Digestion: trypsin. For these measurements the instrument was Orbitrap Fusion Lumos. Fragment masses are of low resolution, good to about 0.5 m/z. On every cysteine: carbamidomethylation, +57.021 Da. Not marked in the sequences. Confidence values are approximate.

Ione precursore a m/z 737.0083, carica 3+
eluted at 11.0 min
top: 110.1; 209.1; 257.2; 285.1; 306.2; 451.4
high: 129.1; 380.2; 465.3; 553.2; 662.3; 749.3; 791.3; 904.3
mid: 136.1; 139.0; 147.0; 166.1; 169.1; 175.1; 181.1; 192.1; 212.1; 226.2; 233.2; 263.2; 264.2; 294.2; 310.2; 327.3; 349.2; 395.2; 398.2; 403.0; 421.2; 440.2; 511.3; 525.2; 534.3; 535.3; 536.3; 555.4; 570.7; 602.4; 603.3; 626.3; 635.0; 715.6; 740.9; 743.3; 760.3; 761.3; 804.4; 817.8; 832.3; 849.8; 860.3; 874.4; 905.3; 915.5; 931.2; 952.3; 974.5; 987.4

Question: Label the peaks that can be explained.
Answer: imm. H 110.1; y1+ 175.1; a2+ 257.2; b2+ 285.1; y2+ 306.2; b3-H2O+ 380.2; b3+ 398.2; y3+ 421.2; b4+ 511.3; y4+ 534.3; b9-H2O++ 570.7; b5+ 626.3; y5+ 662.3; y6+ 791.3; y13++ 849.8; y7+ 904.3; y7+ isotope 905.3; b7+ 915.5; b15++ 952.3

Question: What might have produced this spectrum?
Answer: HFILDECDKM(ox)LEQLDMR
Probability correct: 0.99

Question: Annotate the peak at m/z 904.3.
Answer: That's y7+ at m/z 904.3, in other words the last 7 residues (LEQLDMR), charge 1+.

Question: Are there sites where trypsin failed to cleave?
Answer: The peptide has 1, after K9.

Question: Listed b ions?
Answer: b2, b3, b4, b5, b7 and b15.

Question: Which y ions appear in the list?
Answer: y1, y2, y3, y4, y5, y6, y7 and y13.